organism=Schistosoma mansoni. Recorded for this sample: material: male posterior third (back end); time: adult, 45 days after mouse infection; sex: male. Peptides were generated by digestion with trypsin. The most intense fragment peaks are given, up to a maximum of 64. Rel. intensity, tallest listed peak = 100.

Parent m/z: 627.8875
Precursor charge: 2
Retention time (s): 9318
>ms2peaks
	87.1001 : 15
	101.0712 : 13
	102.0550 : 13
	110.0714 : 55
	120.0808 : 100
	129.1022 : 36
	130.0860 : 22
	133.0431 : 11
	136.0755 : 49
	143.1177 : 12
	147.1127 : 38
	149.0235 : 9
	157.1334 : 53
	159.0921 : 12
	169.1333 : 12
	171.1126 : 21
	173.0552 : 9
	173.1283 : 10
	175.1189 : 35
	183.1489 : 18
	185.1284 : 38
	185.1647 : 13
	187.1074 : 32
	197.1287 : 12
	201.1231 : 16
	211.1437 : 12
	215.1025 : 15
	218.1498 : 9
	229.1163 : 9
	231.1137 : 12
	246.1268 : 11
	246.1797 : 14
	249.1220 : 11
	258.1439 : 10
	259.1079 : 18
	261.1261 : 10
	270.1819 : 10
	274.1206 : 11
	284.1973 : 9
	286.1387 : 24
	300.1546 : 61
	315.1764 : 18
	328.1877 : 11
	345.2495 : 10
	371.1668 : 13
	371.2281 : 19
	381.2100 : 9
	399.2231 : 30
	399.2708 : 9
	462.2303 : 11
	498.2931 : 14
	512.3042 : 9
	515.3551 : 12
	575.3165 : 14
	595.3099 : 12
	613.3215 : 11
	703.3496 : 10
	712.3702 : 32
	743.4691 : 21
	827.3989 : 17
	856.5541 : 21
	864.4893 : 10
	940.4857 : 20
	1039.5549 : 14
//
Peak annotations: y1 = 147.1127; y2 = 246.1797; y3 = 345.2495; y5 = 515.3551; y7 = 743.4691; y8 = 856.5541; b2 = 185.1284; b3 = 300.1546; b4 = 399.2231; b5 = 512.3042; y1-H2O = 129.1022; y1-NH3 = 130.0860; b4-H2O = 381.2100; a2 = 157.1334; a4 = 371.2281; GLV internal = 270.1819; LGL internal = 284.1973; ADV internal = 286.1387; DVL internal = 328.1877
Peptide matches:
1) LADVLDLGLVVK | confident
Modified residues: none; Molecular formula: C58H103N13O17; Mass error: +0.8 ppm; Explained intensity: 36%; Bond coverage: 8 of 11; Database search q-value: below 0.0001; Order taken from the database: L1-A2, D6-L7, G8-L9
Likely also present: TPLM(+15.99)LC(+57.02)IVLDHLESAR, 3+, precursor 628.66. Ions: y1 = 175.1189; y4 = 462.2303; y5 = 575.3165; y6 = 712.3702; y7 = 827.3989; y8 = 940.4857; y9 = 1039.5549